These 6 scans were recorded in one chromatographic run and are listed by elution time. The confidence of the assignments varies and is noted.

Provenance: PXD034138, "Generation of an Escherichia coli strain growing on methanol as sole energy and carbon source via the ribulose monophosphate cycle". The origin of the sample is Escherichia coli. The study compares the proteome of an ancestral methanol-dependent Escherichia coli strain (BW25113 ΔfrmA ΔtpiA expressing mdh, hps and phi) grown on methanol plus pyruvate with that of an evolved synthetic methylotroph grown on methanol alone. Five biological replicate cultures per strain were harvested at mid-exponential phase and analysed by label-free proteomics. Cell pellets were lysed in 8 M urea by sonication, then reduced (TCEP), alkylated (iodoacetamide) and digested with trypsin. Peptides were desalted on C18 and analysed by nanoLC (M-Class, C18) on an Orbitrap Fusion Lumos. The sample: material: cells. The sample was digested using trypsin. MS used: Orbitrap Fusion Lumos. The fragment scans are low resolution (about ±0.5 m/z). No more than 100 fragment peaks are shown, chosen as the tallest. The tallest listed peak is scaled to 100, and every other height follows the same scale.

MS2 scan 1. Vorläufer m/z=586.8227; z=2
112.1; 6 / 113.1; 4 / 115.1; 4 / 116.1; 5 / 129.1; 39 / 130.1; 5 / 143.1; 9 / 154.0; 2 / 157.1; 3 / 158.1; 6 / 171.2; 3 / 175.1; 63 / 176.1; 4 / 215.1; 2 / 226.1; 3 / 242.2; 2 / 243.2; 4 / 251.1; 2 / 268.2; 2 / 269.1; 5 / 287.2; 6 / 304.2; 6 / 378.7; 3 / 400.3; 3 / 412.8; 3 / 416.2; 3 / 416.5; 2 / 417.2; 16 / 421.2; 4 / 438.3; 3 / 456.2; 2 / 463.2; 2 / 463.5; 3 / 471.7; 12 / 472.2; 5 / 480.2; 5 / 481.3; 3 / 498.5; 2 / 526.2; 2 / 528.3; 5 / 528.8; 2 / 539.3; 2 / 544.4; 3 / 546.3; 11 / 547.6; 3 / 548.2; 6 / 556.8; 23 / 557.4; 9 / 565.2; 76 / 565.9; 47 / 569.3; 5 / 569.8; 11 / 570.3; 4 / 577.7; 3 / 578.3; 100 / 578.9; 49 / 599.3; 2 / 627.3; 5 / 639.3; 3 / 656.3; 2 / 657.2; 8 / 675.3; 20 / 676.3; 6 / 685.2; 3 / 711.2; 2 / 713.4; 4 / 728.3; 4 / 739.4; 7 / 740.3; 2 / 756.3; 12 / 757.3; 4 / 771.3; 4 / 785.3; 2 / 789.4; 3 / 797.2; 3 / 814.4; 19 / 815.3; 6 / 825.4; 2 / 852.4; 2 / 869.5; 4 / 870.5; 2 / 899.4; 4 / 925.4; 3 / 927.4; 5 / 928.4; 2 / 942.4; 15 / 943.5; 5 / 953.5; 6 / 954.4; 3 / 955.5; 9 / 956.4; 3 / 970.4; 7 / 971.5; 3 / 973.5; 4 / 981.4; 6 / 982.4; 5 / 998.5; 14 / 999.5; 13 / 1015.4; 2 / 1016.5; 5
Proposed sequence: (+43.01)-GIKREEIER [80%] / another sequence or form [20%]
Marked peaks: 157.1 is y1-H2O, 175.1 is y1, 287.2 is y2-NH3, 304.2 is y2, 417.2 is y3, 471.7 is y7-H2O++ or y7-NH3++, 528.3 is y4-H2O, 546.3 is y4, 627.3 is b5, 675.3 is y5, 676.3 is y5 isotope, 739.4 is b6-NH3, 740.3 is b6-NH3 isotope, 756.3 is b6, 757.3 is b6 isotope, 814.4 is y6-NH3, 815.3 is y6-NH3 isotope, 852.4 is b7-NH3, 869.5 is b7, 870.5 is b7 isotope, 942.4 is y7-NH3, 943.5 is y7-NH3 isotope, 998.5 is b8

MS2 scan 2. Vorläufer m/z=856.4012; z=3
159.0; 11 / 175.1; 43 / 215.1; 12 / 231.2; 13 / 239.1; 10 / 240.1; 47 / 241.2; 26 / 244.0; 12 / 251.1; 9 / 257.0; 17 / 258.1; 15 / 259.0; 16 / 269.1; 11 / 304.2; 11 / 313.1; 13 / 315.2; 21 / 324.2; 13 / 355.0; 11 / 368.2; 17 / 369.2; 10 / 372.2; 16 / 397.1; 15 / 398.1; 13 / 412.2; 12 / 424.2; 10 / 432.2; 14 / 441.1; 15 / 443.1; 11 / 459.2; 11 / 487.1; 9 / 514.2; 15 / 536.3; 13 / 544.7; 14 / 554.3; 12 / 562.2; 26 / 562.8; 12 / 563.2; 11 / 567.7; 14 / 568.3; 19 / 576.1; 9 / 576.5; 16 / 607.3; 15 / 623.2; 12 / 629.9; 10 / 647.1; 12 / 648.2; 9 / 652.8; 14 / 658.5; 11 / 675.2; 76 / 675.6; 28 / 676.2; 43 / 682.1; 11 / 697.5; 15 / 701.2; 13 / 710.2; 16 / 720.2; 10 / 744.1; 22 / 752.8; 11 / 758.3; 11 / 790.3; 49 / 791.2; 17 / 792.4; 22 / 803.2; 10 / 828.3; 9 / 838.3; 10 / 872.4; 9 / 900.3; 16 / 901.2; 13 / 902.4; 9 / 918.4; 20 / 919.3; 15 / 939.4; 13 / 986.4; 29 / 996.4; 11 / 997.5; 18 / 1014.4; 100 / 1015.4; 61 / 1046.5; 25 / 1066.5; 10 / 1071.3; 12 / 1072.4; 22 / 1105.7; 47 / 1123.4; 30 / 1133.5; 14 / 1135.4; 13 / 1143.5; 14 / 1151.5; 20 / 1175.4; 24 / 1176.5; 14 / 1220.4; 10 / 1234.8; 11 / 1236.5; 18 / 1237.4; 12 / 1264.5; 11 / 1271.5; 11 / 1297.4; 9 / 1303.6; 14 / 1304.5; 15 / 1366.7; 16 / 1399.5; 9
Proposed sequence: EELERENNHLKEQQN(+0.98)GWQER [95%]
Marked peaks: 159.0 is imm. W, 175.1 is y1, 231.2 is a2, 259.0 is b2, 304.2 is y2, 372.2 is b3, 432.2 is y3, 576.5 is b9++, 675.2 is y5, 790.3 is y6, 791.2 is y6 isotope, 918.4 is y7, 919.3 is y7 isotope, 996.4 is b8-H2O, 1014.4 is b8, 1015.4 is b8 isotope, 1046.5 is y8, 1133.5 is b9-H2O, 1151.5 is b9, 1175.4 is y9, 1176.5 is y9 isotope, 1264.5 is b10, 1303.6 is y10, 1304.5 is y10 isotope

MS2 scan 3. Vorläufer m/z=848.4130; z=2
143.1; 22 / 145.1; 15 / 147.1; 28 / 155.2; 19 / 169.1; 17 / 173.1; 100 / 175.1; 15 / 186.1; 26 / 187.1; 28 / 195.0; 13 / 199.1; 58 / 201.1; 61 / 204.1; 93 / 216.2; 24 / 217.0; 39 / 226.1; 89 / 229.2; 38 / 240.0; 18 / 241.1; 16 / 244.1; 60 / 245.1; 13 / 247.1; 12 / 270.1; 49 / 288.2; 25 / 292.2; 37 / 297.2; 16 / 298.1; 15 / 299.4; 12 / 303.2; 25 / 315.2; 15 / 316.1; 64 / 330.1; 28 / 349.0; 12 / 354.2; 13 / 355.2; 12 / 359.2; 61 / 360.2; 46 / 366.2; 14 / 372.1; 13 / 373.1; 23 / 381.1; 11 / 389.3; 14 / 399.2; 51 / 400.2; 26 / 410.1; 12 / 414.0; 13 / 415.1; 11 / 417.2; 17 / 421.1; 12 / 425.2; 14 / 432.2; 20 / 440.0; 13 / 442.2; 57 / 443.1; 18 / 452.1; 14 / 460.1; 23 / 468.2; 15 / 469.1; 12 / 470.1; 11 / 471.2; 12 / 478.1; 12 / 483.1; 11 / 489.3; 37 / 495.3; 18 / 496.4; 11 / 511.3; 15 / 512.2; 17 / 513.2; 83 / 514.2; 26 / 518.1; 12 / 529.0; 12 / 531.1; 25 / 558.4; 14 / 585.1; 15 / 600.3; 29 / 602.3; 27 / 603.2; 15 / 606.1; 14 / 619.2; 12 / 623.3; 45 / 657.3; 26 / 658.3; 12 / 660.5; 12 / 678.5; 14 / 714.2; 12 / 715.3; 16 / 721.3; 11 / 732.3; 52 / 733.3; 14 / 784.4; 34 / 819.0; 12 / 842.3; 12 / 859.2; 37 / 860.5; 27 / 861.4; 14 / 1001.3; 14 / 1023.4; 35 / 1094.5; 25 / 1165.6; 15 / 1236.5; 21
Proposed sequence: (+43.01)-SIDTAAAYKNEEGVGK [90%]
Marked peaks: 147.1 is y1, 186.1 is y2-H2O, 187.1 is y2-NH3, 204.1 is y2, 216.2 is a2, 226.1 is b2-H2O, 244.1 is b2, 303.2 is y3, 359.2 is b3, 360.2 is y4, 432.2 is a4, 442.2 is b4-H2O, 443.1 is b4-H2O isotope, 460.1 is b4, 471.2 is y5-H2O, 489.3 is y5, 512.2 is y9++, 513.2 is b5-H2O, 514.2 is b5-H2O isotope, 600.3 is y6-H2O, 602.3 is b6, 732.3 is y7, 733.3 is y7 isotope, 860.5 is y8, 861.4 is y8 isotope, 1023.4 is y9, 1094.5 is y10, 1165.6 is y11, 1236.5 is y12

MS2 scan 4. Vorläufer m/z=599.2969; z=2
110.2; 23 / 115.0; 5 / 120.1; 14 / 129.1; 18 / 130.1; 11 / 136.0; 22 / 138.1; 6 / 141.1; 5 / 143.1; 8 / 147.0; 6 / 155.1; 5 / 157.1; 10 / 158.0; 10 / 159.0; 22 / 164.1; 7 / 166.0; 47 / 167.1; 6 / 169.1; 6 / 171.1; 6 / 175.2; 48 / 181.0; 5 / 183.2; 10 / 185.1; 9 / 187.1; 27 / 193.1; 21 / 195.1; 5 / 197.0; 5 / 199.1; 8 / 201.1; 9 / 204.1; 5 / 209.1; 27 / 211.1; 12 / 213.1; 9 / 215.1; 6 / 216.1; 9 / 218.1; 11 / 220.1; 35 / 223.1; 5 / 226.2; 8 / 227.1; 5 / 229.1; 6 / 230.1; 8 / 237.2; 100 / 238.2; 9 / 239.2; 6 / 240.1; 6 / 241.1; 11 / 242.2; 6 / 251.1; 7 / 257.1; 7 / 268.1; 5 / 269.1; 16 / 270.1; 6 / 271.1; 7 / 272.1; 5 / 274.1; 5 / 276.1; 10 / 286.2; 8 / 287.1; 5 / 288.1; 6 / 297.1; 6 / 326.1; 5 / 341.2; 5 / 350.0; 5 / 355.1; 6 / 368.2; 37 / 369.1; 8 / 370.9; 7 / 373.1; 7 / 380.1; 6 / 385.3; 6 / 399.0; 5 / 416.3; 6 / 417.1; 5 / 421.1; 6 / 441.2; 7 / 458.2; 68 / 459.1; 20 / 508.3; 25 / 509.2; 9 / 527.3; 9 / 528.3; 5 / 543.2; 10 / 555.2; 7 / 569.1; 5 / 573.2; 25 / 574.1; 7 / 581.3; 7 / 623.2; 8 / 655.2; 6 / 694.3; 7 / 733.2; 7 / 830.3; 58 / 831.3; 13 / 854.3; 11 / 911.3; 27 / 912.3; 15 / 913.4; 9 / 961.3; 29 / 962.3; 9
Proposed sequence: VHMPC(+57.02)N(+0.98)GILR [98%]
Marked peaks: 110.2 is imm. H, 157.1 is y1-H2O, 175.2 is y1, 209.1 is a2, 237.2 is b2, 288.1 is y2, 350.0 is b3-H2O, 368.2 is b3, 369.1 is b3 isotope, 441.2 is y4-NH3, 458.2 is y4, 459.1 is y4 isotope, 573.2 is y5, 574.1 is y5 isotope, 733.2 is y6, 830.3 is y7, 831.3 is y7 isotope, 961.3 is y8, 962.3 is y8 isotope

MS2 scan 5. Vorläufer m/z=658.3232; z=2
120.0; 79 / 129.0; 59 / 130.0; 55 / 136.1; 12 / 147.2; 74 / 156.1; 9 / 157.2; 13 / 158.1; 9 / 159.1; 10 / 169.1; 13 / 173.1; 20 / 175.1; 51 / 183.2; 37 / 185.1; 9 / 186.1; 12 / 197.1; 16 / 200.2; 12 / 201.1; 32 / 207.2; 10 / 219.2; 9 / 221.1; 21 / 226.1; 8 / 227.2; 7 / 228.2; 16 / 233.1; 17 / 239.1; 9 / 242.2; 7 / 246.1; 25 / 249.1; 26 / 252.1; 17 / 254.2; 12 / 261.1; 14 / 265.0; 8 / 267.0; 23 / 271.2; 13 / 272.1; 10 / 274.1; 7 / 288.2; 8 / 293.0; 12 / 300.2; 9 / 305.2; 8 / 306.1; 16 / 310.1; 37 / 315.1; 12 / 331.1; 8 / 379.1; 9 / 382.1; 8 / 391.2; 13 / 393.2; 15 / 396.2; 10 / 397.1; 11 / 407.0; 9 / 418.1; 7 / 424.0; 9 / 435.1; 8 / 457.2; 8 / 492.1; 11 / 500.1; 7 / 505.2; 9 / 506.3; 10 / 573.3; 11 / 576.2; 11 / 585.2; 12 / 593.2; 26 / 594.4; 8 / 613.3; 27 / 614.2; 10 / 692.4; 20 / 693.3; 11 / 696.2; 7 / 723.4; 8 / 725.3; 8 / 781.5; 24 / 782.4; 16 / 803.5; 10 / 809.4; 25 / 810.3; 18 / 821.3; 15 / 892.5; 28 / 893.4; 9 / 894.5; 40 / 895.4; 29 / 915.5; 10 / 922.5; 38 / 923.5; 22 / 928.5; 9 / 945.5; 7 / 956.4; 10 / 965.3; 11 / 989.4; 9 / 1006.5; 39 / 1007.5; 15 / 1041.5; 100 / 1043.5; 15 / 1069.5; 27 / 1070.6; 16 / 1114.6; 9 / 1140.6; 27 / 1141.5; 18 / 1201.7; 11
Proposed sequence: (+43.01)-EHNAEVTGFIR [80%] / another sequence or form [20%]
Marked peaks: 120.0 is imm. F, 173.1 is b1, 175.1 is y1, 271.2 is y2-NH3, 288.2 is y2, 310.1 is b2, 396.2 is a3, 418.1 is y3-NH3, 424.0 is b3, 593.2 is y5, 594.4 is y5 isotope, 692.4 is y6, 693.3 is y6 isotope, 723.4 is b6, 803.5 is y7-H2O, 821.3 is y7, 892.5 is y8, 893.4 is y8 isotope, 1006.5 is y9, 1007.5 is y9 isotope

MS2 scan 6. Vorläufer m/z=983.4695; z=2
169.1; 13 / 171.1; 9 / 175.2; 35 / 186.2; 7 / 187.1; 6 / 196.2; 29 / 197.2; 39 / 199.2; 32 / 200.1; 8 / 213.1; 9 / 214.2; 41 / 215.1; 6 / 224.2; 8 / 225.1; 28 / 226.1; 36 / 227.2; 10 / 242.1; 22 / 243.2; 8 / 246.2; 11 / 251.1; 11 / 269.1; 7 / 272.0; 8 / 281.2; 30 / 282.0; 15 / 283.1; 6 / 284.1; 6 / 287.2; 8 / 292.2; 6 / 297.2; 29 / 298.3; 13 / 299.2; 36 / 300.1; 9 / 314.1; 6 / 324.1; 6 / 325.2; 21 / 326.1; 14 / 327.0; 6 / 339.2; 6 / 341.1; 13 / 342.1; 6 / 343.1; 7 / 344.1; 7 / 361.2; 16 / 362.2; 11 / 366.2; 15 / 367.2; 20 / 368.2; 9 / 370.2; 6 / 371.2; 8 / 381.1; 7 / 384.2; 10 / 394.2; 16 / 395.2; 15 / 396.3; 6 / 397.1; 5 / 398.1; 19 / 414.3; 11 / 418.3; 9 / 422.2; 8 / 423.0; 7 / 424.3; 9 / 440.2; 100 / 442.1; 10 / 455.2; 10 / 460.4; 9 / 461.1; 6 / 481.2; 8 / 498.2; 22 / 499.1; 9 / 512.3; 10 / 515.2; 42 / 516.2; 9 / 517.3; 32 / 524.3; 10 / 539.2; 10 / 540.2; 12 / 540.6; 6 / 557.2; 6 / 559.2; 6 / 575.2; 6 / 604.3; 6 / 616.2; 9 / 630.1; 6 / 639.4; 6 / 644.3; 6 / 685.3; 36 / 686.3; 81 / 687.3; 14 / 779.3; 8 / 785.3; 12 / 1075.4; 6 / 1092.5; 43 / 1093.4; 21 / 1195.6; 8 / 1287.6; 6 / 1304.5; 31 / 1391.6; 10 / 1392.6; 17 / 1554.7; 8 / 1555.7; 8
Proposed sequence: QIGIYSPN(+0.98)GQQYTPQDR [95%]
Marked peaks: 175.2 is y1, 214.2 is a2, 224.2 is b2-H2O, 225.1 is b2-NH3, 242.1 is b2, 272.0 is y2-H2O, 281.2 is b3-H2O, 299.2 is b3, 384.2 is a4, 394.2 is b4-H2O, 418.3 is y3, 498.2 is y4-NH3, 499.1 is y4-NH3 isotope, 515.2 is y4, 516.2 is y4 isotope, 557.2 is b5-H2O, 575.2 is b5, 604.3 is y10++, 616.2 is y5, 779.3 is y6, 1075.4 is y9-NH3, 1092.5 is y9, 1093.4 is y9 isotope, 1287.6 is y11-NH3, 1304.5 is y11, 1391.6 is y12, 1554.7 is y13, 1555.7 is y13 isotope